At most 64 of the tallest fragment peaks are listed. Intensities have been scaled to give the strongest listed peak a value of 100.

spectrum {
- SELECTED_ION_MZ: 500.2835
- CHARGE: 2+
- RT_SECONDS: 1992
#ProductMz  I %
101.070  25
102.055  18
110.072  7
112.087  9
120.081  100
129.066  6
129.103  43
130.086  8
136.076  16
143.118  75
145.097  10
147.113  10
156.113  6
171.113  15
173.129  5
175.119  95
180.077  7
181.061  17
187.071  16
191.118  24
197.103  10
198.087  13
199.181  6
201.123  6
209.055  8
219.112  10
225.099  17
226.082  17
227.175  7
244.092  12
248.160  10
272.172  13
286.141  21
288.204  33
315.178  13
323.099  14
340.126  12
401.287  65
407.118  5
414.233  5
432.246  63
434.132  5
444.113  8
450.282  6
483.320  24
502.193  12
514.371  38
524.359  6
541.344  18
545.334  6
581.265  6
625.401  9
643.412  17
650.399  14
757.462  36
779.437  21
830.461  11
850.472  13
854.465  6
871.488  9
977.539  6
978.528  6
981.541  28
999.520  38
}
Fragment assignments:
175.119	y1
288.204	y2
401.287	y3
514.371	y4
643.412	y5
757.462	y6
871.488	y7
625.401	y5-H2O
854.465	y7-NH3
225.099	b2-H2O
226.082	b2-NH3
340.126	b3-NH3
581.265	b5-H2O
101.070	a1
102.055	immonium E
112.087	immonium R-NH3
Interpretation: QNNEIIIR (confident)
Mods: none; Molecular formula: C42H74N14O14; Error: +1.6 ppm; Neutral mass: 998.552 Da; Order not fixed by the main ion series: none

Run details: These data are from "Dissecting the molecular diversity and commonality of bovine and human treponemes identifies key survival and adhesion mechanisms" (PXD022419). Experimental condition: material: cell pellet. The proteins underwent trypsin digestion. MS instrument: Q Exactive.